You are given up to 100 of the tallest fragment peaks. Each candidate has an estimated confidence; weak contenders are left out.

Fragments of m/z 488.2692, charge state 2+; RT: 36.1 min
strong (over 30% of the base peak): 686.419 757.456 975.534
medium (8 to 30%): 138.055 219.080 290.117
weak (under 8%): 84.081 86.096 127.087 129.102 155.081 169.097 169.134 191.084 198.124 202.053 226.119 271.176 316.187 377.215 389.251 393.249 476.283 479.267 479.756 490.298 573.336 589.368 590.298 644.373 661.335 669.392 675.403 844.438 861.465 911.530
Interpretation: AM(ox)APVTTRI
Estimated probability: 99%
Formula: C41H74N12O13S
Precursor mass error: +2.0 ppm
Protein match: Nuclear respiratory factor 1 (NRF1, Q16656)
Protein positions: 476-484
Observed mass: 974.524 Da
Annotation: 86.096 [L/I immonium], 155.081 [b2-CH4SO], 169.097 [AP internal], 191.084 [a2], 219.080 [b2], 226.119 [b3-CH4SO], 271.176 [y2-NH3], 290.117 [b3], 389.251 [y3], 479.267 [precursor-H2O 2+], 479.756 [precursor-NH3 2+], 490.298 [y4], 589.368 [y5], 669.392 [y6-NH3], 686.419 [y6], 757.456 [y7], 844.438 [b8], 975.534 [precursor]

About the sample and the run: This one is from Homo sapiens. Sample conditions: run type: fraction series; strain: SK-N-MC expressing HLA-A*02:01; material: cells; health: Ewing sarcoma; treatment: untreated; extract: HLA class I peptides (bb7.2 immunoprecipitation); fraction: 6. Enzyme field: none; sample not digested. These spectra were measured on Orbitrap Fusion.